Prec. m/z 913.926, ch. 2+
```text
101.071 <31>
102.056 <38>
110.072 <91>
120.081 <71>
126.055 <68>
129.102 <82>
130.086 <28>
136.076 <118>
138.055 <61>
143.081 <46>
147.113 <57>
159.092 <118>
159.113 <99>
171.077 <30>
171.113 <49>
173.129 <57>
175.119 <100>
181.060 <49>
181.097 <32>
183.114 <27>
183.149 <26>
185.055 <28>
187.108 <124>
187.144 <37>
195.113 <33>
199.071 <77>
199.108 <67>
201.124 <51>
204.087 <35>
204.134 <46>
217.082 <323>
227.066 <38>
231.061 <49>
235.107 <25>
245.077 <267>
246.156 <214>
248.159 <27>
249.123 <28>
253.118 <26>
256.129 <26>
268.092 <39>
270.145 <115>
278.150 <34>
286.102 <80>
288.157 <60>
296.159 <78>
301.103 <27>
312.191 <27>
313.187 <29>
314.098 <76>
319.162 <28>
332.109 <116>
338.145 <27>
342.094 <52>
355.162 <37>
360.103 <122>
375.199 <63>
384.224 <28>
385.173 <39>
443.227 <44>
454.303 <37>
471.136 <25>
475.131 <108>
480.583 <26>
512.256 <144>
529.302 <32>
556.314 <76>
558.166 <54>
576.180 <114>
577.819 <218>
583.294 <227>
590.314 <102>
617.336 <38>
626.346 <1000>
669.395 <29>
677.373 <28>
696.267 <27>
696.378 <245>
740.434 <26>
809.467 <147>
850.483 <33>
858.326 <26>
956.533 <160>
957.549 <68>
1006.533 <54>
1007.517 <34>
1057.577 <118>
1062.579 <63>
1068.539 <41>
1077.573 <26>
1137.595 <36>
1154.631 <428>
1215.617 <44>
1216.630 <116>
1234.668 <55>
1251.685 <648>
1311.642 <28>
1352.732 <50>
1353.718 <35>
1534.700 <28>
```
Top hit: DEDDTPPTFILAHEAR (strong, 90%)
PTMs: none | Calculated monoisotopic mass: 1825.8483 Da | Matched intensity: 67% | Backbone bonds with an ion: 14 of 15 | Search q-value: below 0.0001 | Measured neutral mass: 1825.837 Da | Stretches of unproven order: D1-E2
Peaks accounted for: 102.06 immonium E, 110.07 immonium H, 120.08 immonium F, 171.11 int TP-CO, 175.12 y1, 181.10 int TP-H2O, 195.11 int PP, 199.11 int TP, 217.08 a2, 227.07 b2-H2O, 231.06 int DD, 245.08 b2, 246.16 y2, 249.12 int TF, 278.15 int TPP-H2O, 296.16 int TPP, 332.11 a3, 338.15 int AHE, 342.09 b3-H2O, 360.10 b3, 375.20 y3, 443.23 int PPTF, 475.13 b4, 512.26 y4, 556.31 int PPTFI, 558.17 b5-H2O, 576.18 b5, 577.82 y10++, 583.29 y5, 617.34 y11-H2O++, 626.35 y11++, 669.40 int PPTFIL, 696.38 y6, 809.47 y7, 956.53 y8, 1057.58 y9, 1137.60 y10-NH3, 1154.63 y10, 1234.67 y11-NH3, 1251.69 y11, 1352.73 y12

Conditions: Taxon: Drosophila melanogaster. Cleavage enzyme: trypsin. MS/MS on Q Exactive, fragmentation by HCD.